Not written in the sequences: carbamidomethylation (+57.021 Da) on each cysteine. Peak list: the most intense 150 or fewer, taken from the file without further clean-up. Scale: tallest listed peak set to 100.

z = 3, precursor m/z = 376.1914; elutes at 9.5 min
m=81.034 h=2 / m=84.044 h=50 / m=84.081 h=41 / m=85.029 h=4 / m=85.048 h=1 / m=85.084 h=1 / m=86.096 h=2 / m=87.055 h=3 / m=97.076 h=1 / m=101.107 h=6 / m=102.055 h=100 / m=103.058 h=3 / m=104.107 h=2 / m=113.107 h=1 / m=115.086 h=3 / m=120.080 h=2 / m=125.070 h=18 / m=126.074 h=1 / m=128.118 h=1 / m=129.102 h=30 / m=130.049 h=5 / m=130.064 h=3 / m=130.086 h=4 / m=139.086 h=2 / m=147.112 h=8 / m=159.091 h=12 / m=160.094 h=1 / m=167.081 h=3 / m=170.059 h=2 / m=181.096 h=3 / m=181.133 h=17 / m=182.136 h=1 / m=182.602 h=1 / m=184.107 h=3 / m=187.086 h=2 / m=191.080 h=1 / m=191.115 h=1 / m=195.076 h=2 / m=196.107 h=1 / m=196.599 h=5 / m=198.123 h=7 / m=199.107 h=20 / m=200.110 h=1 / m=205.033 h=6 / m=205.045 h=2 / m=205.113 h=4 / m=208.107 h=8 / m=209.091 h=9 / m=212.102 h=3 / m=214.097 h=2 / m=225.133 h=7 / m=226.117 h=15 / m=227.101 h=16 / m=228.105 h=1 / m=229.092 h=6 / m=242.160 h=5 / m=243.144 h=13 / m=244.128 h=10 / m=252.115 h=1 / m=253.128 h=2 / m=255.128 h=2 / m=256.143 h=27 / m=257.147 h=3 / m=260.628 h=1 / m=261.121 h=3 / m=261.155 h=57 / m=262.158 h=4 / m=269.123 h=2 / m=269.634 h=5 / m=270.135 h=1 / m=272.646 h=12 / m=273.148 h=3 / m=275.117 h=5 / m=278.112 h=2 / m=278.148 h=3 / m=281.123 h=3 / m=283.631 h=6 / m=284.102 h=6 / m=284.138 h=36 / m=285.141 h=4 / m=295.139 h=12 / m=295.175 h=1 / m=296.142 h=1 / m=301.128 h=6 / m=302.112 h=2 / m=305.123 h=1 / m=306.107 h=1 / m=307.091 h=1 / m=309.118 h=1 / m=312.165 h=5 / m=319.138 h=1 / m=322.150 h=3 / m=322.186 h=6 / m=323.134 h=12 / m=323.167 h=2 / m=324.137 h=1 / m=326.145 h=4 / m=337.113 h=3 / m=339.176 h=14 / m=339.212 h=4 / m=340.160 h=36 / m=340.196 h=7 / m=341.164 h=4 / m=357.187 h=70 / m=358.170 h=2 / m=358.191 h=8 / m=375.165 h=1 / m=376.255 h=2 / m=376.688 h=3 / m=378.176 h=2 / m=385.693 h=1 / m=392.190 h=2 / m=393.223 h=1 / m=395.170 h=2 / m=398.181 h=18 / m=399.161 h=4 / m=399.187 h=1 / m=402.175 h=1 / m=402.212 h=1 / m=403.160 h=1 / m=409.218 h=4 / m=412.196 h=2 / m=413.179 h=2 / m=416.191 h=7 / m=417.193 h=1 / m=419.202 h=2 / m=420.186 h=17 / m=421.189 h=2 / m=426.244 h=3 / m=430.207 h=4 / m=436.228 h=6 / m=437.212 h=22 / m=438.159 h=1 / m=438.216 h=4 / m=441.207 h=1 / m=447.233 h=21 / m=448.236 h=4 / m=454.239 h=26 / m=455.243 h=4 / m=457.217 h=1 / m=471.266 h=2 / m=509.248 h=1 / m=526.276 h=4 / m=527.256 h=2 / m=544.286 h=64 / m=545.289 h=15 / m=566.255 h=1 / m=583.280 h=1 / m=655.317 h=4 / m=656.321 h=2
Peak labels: y1 at 147.11, y2 at 261.16, y3 at 447.23, y4 at 544.29, y4^2+ at 272.65, y6^2+ at 385.69, b2 at 243.14, b3 at 357.19, b4 at 454.24, b5 at 583.28, y1-H2O at 129.10, y1-NH3 at 130.09, y2-NH3 at 244.13, y3-NH3 at 430.21, y4-H2O at 526.28, y4-NH3 at 527.26, y5-H2O at 655.32, b2-H2O at 225.13, b2-NH3 at 226.12, b3-H2O at 339.18, b3-NH3 at 340.16, b4-H2O at 436.23, b4-NH3 at 437.21, b5-NH3 at 566.26, b5-NH3^2+ at 283.63, a1 at 101.11, a4 at 426.24, internal NP-CO at 184.11, internal PE-CO at 199.11, internal PE-H2O at 209.09, internal NP at 212.10, internal PE at 227.10, internal NN at 229.09, internal PW-CO at 256.14, internal PW at 284.14, internal WN at 301.13, internal NNP at 326.15, internal EPW-H2O at 395.17, internal PWN at 398.18, internal EPW at 413.18, imm(E-H2O) at 84.04, imm(K-NH3) at 84.08, imm(N) at 87.06, imm(E) at 102.06, imm(W) at 159.09, imm(E-H2O) 13C at 85.05, imm(K-NH3) 13C at 85.08, imm(E) 13C at 103.06, imm(W) 13C at 160.09, internal PE-CO 13C at 200.11, internal PE 13C at 228.11, internal PW-CO 13C at 257.15, y2 13C at 262.16, y4^2+ 13C at 273.15, internal PW 13C at 285.14, b3-NH3 13C at 341.16, b3 13C at 358.19, internal PWN 13C at 399.19, b4-NH3 13C at 438.22, y3 13C at 448.24, b4 13C at 455.24, y4 13C at 545.29, y5-H2O 13C at 656.32
Suggested sequence: KNNPEPWNK
Estimated confidence: confident
Not ruled out: n/a
Error: -3.8 ppm
Explained intensity: 76%
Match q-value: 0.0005
Protein match: Cytochrome c oxidase subunit NDUFA4 (Ndufa4, Q62425)
Organism: Mus musculus
Stretches of unproven order: K1-N2

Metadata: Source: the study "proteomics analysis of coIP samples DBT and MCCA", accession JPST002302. The sample originates from Mus musculus. Recorded for this sample: genotype: wild type; treatment: anti-DBT antibody pull-down. Digestion was done with trypsin. Run on Q Exactive, fragmented with HCD.